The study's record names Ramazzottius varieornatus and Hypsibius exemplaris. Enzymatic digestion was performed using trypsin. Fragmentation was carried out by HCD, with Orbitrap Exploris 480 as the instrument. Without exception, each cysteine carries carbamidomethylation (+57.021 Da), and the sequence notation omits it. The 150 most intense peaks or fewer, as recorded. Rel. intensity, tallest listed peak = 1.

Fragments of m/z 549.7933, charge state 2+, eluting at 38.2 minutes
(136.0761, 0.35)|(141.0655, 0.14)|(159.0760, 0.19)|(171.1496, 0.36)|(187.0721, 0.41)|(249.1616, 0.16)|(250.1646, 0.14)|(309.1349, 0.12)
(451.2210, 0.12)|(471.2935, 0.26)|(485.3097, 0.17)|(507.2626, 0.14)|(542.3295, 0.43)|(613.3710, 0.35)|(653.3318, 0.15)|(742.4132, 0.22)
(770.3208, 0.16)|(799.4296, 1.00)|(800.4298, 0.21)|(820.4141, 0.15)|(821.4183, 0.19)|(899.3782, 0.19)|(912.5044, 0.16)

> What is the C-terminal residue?
Lysine, symbol K.

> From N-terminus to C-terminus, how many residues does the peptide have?
Its length is 12 residues.

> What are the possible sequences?
#1 GEIGEAAGPVAK (99%)

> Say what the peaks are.
a2+	159.0760
b2+	187.0721
y5+	471.2935
y6+	542.3295
y7+	613.3710
y8+	742.4132
y9+	799.4296
y9+ isotope	800.4298
y10+	912.5044

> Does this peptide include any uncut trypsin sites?
None.

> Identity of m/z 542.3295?
Assignment for m/z 542.3295: y6+, i.e. the last 6 residues (AGPVAK), charge 1+.

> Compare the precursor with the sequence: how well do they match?
Since the calculated m/z is 549.7931, the error works out to +0.3 ppm.

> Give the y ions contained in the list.
y5, y6, y7, y8, y9 and y10.